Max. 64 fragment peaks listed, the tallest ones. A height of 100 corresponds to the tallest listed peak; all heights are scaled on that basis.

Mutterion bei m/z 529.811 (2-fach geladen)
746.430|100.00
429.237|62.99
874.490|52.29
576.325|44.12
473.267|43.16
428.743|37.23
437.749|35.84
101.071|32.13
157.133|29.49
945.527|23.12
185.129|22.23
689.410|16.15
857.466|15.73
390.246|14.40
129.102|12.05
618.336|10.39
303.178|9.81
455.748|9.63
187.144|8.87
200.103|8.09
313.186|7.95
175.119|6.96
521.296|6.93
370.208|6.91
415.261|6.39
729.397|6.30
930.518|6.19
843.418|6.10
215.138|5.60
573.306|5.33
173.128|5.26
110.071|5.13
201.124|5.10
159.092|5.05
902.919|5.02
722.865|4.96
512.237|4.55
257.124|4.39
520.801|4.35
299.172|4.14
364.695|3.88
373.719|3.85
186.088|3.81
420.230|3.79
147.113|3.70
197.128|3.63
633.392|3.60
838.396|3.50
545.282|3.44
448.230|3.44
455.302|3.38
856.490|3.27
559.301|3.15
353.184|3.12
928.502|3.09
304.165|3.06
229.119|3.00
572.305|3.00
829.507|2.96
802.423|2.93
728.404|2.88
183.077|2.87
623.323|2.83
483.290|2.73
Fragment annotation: 147.113 is y1 | 390.246 is y3 | 576.325 is y4 | 689.410 is y5 | 746.430 is y6 | 373.719 is y6^2 | 874.490 is y7 | 437.749 is y7^2 | 945.527 is y8 | 473.267 is y8^2 | 185.129 is b2 | 313.186 is b3 | 370.208 is b4 | 483.290 is b5 | 129.102 is y1-H2O | 559.301 is y4-NH3 | 857.466 is y7-NH3 | 428.743 is y7-H2O^2 | 429.237 is y7-NH3^2 | 928.502 is y8-NH3 | 353.184 is b4-NH3 | 157.133 is a2 | 520.801 is parent-H2O^2 | 521.296 is parent-NH3^2 | 186.088 is QG internal | 200.103 is AQ internal | 257.124 is AQG internal | 299.172 is QGL internal | 101.071 is imm Q | 159.092 is imm W
Proposed peptide: LAQGLWSRK [99%]
Calculated monoisotopic mass: 1057.6033 Da
Matched intensity: 79%
Cleavages seen: 7 of 8
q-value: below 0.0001
Source protein: Enterotoxin (Amuc_0216, B2UMB0)
Taxon: Akkermansia muciniphila
Observed mass: 1057.607 Da
Order not shown by the fragments: S7-R8

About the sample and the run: Taxonomy: Akkermansia muciniphila ATCC BAA-835. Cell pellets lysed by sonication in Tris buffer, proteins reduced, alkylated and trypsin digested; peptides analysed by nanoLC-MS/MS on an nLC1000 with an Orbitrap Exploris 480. Recorded for this sample: strain: MucT (ATCC BAA-835); material: cells; medium: basal medium; treatment: vehicle control; time: 21 h. The protein sample was treated with trypsin for digestion. Fragmentation: HCD; instrument: Orbitrap Exploris 480.